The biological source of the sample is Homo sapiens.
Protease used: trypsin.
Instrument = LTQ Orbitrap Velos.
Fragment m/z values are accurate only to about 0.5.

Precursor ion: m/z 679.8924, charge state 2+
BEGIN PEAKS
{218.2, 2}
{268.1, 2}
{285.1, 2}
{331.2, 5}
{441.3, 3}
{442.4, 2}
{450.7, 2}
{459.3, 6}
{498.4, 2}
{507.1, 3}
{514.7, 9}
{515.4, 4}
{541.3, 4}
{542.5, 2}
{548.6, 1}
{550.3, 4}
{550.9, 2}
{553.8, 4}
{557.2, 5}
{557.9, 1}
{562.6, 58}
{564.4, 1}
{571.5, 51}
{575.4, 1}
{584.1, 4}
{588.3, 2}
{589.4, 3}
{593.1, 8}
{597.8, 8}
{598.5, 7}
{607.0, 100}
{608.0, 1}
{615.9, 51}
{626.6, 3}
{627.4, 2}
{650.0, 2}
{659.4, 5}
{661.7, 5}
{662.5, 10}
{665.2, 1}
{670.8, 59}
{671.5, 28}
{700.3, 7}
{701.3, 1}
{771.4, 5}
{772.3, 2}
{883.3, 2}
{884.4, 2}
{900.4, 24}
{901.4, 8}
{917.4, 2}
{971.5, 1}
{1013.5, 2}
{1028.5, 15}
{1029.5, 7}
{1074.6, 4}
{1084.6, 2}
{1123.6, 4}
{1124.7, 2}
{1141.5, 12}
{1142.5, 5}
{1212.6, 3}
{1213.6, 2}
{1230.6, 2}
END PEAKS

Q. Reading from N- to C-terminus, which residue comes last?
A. K, that is, lysine.

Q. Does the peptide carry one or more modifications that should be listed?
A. None.

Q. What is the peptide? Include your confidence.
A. KRAQSEAEKLAK [confident, 99%]

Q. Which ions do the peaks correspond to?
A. 218.2 (y2), 331.2 (y3), 441.3 (y4-H2O), 459.3 (y4), 514.7 (b9 2+), 571.5 (b10 2+ or b5), 588.3 (y5), 607.0 (b11 2+ or y11-H2O 2+), 615.9 (y11 2+), 659.4 (y6), 670.8 (p-H2O 2+), 700.3 (b6), 701.3 (b6 M+1), 883.3 (b8-NH3), 900.4 (b8), 901.4 (b8 M+1), 1028.5 (b9), 1029.5 (b9 M+1), 1074.6 (y10), 1123.6 (b10-H2O), 1141.5 (b10), 1142.5 (b10 M+1)

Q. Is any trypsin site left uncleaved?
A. It contains 3, located after K1, R2 and K9.